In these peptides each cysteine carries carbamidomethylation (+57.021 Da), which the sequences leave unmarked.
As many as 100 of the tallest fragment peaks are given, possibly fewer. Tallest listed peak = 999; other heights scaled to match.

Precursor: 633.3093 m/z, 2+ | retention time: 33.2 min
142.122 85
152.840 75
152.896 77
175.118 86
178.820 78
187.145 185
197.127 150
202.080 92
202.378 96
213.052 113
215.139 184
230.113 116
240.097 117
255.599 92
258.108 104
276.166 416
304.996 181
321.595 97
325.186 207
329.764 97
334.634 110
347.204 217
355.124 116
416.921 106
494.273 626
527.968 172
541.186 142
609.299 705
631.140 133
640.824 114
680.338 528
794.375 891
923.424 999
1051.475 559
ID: LTQENADFATR, probability 99%
Molecular formula: C53H84N16O20; Theoretical neutral mass: 1264.6048 Da; Protein: Solute carrier family 12 member 8 (SLC12A8, A0AV02); Measured neutral mass: 1264.604 Da
Peak labels: 175.118 y1; 187.145 a2; 197.127 b2-18; 215.139 b2; 230.113 int(TQ); 240.097 int(QE-18); 258.108 int(QE); 276.166 y2; 325.186 b3-18; 347.204 y3; 494.273 y4; 609.299 y5; 680.338 y6; 794.375 y7; 923.424 y8; 1051.475 y9

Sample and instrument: Species of origin: Homo sapiens. Acquired with HCD fragmentation.